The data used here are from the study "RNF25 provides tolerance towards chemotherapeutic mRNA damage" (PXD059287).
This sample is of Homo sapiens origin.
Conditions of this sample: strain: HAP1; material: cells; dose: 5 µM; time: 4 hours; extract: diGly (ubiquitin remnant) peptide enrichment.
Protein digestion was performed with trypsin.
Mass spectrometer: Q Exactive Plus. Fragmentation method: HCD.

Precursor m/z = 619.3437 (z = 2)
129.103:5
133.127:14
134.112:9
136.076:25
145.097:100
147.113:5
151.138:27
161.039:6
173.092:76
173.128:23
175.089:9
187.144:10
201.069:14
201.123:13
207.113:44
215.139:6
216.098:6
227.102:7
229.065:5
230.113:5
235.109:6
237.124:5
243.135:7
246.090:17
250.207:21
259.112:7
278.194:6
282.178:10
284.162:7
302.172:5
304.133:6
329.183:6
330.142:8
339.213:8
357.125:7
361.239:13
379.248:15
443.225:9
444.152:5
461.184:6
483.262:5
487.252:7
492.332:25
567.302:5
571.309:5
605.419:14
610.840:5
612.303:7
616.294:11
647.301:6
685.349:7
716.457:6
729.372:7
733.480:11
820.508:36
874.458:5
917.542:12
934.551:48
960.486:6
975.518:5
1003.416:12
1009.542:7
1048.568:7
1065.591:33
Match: TAMNSQILEVK(+4), 99%
Modified residues: a SILAC label on K11
Formula: C52H88[2H]4N14O18S
Error: +3.4 ppm
Cleavages seen: 9 of 10
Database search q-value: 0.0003
From protein: Zinc finger protein 292 (ZNF292, O60281)
Organism: Homo sapiens
Fragment matches:
133.127  y1-H2O
134.112  y1-NH3
145.097  a2
151.138  y1
173.092  b2
215.139  int. LE-CO
216.098  int. SQ
243.135  int. LE
246.090  int. MN
250.207  y2
304.133  b3
329.183  int. SQI
330.142  int. NSQ
361.239  y3-H2O
379.248  y3
443.225  int. NSQI
461.184  int. MNSQ
492.332  y4
605.419  y5
716.457  y6-NH3
733.480  y6
820.508  y7
934.551  y8
1048.568  y9-NH3
1065.591  y9